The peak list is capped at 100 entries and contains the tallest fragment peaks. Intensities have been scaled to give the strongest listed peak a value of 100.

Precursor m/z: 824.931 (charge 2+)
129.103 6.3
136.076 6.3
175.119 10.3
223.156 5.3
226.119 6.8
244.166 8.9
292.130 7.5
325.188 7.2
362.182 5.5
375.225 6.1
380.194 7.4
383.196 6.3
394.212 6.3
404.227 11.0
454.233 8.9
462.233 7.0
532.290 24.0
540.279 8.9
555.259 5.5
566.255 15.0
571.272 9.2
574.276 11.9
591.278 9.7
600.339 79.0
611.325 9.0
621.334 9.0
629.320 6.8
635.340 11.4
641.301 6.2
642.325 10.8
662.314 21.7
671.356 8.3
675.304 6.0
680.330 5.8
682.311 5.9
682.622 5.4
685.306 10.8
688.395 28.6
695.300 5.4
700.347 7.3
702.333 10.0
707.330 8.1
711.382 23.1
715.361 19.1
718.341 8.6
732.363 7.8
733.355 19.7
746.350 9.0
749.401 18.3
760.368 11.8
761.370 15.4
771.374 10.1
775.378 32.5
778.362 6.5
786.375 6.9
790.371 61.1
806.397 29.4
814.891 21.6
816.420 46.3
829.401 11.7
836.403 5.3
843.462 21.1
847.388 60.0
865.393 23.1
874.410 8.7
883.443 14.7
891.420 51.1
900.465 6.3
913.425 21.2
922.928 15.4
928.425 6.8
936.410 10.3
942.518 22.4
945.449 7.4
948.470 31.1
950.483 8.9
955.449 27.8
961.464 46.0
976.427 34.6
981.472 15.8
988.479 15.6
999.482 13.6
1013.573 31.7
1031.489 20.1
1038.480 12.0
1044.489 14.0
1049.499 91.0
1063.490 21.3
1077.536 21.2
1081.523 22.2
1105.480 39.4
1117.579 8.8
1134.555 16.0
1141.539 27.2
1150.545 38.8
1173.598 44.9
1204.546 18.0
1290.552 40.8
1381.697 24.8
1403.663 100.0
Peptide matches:
* LAYQC[+57.0215]AVKDPQVEK	moderate
* HIELQQPDRPPYR	very low
Ion assignments, assuming the first:
- 375.225: y3
- 600.339: y5
- 715.361: y6
- 843.462: y7
- 942.518: y8
- 1013.573: y9
- 1173.598: y10
- 707.330: b6
- 806.397: b7
- 1049.499: b9
- 129.103: y1-18
- 642.325: y11-18^2
- 1031.489: b9-18
- 816.420: p-17^2
- 325.188: int. PQV
- 454.233: int. PQVE
- 136.076: imm Y

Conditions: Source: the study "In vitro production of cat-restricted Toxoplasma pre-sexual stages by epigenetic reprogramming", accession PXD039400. Species in the dataset: Homo sapiens and Toxoplasma gondii RH. Sample details: strain: RH AP2XII-1 mAID / AP2XI-2 mAID; material: infected human foreskin fibroblast cells; genotype: AP2XII-1 and AP2XI-2 conditional double knockdown (auxin-inducible degron); treatment: indole-3-acetic acid (AP2 depletion); time: 48 h; medium: DMEM with 10% fetal bovine serum. Proteins were digested with trypsin. Instrument for these spectra: Q Exactive HF.